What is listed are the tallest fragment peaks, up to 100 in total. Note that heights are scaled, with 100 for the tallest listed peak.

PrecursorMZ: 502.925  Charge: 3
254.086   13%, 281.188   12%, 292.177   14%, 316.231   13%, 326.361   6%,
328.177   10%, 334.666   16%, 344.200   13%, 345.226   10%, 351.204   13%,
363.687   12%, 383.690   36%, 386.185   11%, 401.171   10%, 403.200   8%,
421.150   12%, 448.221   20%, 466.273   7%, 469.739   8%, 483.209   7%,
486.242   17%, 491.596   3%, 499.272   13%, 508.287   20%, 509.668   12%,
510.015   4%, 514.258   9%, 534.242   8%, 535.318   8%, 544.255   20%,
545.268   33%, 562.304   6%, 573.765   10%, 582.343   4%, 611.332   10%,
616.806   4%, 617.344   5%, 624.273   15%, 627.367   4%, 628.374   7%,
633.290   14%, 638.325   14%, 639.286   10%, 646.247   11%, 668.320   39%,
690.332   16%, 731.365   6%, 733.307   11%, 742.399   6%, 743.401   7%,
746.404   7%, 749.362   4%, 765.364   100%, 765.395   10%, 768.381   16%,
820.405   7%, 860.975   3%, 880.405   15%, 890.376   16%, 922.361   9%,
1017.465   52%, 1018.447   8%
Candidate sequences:
1. KITFHDPC[Carbamidomethyl]YLGR [99%]
Molecular formula: C68H103N19O18S; Calculated monoisotopic mass: 1505.7449 Da; Intensity explained: 41%; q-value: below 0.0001; Stretches of unproven order: K1-I2, T3-F4, G11-R12
Annotation: 345.226 -> y(3)+, 508.287 -> y(4)+, 668.320 -> y(5)+, 334.666 -> y(5)++, 765.364 -> y(6)+, 880.405 -> y(7)+, 1017.465 -> y(8)+, 633.290 -> y(10)++, 627.367 -> b(5)+, 742.399 -> b(6)+, 638.325 -> b(10)++, 573.765 -> y(9)-H2O++, 624.273 -> y(10)-H2O++, 386.185 -> int TFH, 499.272 -> int ITFH, 534.242 -> int PC[Carbamidomethyl]YL

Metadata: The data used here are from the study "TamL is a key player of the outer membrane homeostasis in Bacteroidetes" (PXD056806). This one is from Flavobacterium johnsoniae. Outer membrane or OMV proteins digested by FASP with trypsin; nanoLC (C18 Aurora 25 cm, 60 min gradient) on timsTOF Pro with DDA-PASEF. Conditions of this sample: medium: CYE medium. Proteins were subjected to digestion with trypsin. Analysis was carried out on timsTOF Pro.